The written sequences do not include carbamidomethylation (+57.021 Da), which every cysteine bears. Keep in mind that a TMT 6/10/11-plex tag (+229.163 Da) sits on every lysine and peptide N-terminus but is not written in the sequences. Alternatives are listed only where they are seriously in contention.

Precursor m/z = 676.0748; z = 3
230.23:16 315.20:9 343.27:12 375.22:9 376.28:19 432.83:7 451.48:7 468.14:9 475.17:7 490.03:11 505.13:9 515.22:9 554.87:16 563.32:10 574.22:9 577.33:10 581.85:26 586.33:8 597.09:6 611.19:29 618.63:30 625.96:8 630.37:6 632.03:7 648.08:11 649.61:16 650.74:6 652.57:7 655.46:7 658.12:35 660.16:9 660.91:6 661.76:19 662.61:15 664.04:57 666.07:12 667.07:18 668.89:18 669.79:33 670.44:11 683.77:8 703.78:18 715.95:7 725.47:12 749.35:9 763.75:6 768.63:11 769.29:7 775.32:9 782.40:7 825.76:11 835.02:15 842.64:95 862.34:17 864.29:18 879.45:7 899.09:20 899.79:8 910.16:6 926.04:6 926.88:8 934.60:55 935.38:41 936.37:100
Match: IFSSAEALVLSFRK
ID confidence: confident, 99%
Calculated monoisotopic mass: 2025.2028 Da; Precursor error: -0.1 ppm; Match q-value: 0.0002; Protein: Ubiquitin-protein ligase E3A (Ube3a, O08759); Taxon: Mus musculus; Residues whose order the peaks leave open: F2-S3, A5-E6, L8-V9, L10-R13
Annotation: 376.28 y1, 879.45 y5, 581.85 y8²⁺, 725.47 y11²⁺, 842.64 y13²⁺, 343.27 b1, 577.33 b3, 664.04 b4, 864.29 b6, 468.14 b7²⁺, 574.22 b9²⁺, 825.76 b13²⁺, 515.22 y2-NH3, 749.35 y4-NH3, 862.34 y5-NH3, 315.20 a1, 490.03 b2 or y6²⁺

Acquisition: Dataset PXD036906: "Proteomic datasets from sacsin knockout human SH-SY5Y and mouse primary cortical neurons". Sample origin: Mus musculus. Protein digestion was performed with trypsin. Spectra were acquired by CID fragmentation. Fragment m/z values are accurate only to about 0.5.